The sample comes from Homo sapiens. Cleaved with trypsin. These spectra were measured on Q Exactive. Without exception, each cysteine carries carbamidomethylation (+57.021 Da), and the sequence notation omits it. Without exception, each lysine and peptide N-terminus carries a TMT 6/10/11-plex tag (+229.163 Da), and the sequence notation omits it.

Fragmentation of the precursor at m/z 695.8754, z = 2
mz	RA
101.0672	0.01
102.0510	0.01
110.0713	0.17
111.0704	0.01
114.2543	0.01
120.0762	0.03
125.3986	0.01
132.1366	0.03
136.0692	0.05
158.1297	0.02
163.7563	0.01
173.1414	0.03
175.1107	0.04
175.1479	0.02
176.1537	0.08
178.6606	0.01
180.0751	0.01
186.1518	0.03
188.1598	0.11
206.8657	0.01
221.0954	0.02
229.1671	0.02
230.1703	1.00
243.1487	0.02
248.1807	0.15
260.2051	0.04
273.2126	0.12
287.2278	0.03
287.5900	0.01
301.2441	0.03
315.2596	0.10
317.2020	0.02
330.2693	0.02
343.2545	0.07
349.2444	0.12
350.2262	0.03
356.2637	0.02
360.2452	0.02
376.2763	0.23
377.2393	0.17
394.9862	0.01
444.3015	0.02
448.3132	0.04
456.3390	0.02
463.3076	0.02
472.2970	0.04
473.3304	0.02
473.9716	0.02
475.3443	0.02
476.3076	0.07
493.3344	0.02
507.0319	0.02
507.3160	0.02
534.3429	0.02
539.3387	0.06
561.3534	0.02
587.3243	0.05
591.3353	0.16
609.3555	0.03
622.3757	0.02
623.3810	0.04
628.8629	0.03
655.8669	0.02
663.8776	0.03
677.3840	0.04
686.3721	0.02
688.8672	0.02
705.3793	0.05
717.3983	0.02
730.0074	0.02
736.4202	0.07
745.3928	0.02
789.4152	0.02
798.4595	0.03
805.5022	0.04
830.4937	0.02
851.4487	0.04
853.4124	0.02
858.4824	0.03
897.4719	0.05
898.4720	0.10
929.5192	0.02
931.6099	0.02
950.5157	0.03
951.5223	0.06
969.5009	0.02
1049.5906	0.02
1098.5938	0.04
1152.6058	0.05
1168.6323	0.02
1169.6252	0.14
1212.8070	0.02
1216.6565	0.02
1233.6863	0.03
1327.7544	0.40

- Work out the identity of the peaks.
  whole tag 230.17 | a1 349.24 | y1 376.28 | b1 377.24 | a2 448.31 | b2 476.31 | y2 539.34 | b3 591.34 | y3-CH4SO 622.38 | parent-CH4SO 2+ 663.88 | a4 677.38 | y3 686.37 | b4 705.38 | y4-CH4SO 736.42 | y5-CH4SO 851.45 | y6-CH4SO 950.52

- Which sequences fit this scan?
  FVDNM(+15.99)YK (99%)

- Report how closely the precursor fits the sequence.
  The calculated m/z is 695.8757, so the error is -0.4 ppm.

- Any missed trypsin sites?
  It has none.

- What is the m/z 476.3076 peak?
  Ion b2 is the peak at m/z 476.3076: the first 2 residues (FV), charge 1+.

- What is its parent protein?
  G-patch domain and KOW motifs-containing protein (GPKOW, Q92917), residues 366 to 372.